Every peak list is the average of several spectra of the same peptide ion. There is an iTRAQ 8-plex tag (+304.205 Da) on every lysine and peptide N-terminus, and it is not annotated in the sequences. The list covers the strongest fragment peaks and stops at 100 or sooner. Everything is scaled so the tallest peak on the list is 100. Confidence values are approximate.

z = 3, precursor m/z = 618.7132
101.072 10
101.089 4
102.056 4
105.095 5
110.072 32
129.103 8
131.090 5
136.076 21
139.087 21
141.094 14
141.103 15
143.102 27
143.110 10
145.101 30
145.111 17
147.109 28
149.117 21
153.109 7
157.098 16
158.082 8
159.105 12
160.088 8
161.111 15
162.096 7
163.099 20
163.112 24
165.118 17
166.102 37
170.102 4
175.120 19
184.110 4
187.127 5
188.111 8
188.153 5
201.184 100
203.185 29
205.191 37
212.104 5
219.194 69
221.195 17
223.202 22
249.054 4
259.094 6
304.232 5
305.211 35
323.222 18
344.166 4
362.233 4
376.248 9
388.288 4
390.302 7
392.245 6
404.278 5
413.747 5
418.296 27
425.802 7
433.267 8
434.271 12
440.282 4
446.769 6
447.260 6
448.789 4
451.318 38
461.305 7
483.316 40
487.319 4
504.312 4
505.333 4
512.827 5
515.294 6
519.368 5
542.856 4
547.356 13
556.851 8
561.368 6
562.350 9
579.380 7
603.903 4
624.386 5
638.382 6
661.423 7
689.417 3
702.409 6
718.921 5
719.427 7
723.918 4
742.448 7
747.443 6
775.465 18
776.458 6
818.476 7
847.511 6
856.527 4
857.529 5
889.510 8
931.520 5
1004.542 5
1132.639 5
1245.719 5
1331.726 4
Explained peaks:
451.32 → y1 +K
579.38 → y2 +Q
742.45 → y3 +Y
889.51 → y4 +F
1004.54 → y5 +D
718.92 → y6^2+ +K
418.30 → b1 +I
425.80 → b2^2+ +K
483.32 → b3^2+ +D
556.85 → b4^2+ +F
638.38 → b5^2+ +Y
702.41 → b6^2+ +Q
561.37 → y2-18
562.35 → y2-17
390.30 → a1
101.07 → immonium Q
136.08 → immonium Y
305.21 → whole tag
719.43 → y6^2+ M+1
Proposed sequence: IKDFYQK
ID confidence: almost certain
Could also be: none
Mods: only the fixed ones | Formula: C66[13C]21H140N19[15N]3O21 | Theoretical neutral mass: 1853.1179 Da | Backbone bonds with an ion: 6 of 6 | From protein: Protein YhjJ (yhjJ, P37648) | Position in protein: 205-211 | Taxon: Escherichia coli

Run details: Sample species: Escherichia coli. Spectra were acquired by HCD fragmentation.